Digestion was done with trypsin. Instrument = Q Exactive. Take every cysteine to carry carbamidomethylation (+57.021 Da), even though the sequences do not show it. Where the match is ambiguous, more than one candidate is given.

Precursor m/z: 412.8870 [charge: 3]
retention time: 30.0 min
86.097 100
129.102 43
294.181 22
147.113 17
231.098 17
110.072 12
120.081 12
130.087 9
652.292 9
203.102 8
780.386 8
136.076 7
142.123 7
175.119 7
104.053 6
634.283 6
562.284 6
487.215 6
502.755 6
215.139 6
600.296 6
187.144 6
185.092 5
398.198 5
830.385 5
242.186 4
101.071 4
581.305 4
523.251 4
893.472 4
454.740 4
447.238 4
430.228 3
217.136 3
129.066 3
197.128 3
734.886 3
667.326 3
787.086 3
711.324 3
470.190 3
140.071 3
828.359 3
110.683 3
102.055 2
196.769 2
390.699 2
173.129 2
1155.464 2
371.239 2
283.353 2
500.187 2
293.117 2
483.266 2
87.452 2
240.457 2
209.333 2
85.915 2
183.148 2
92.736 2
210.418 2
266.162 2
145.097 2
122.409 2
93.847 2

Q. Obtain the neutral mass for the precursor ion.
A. The value is 1235.639 Da, the product of (m/z − 1.00728) and 3.

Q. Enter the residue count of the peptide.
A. The peptide has 10 residues.

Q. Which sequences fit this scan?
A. ITEIKENDFK
Assignment confidence: 99%

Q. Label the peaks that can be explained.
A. 147.11 = y1; 294.18 = y2; 523.25 = y4; 652.29 = y5; 780.39 = y6; 390.70 = y6++; 893.47 = y7; 447.24 = y7++; 562.28 = y9++; 215.14 = b2; 129.10 = y1-H2O; 130.09 = y1-NH3; 634.28 = y5-H2O; 502.76 = y8-H2O++; 197.13 = b2-H2O; 187.14 = a2; 203.10 = internal-TE-CO; 231.10 = internal-TE; 242.19 = internal-IK; 487.22 = internal-KEND; 86.10 = imm L/I; 102.06 = imm E; 120.08 = imm F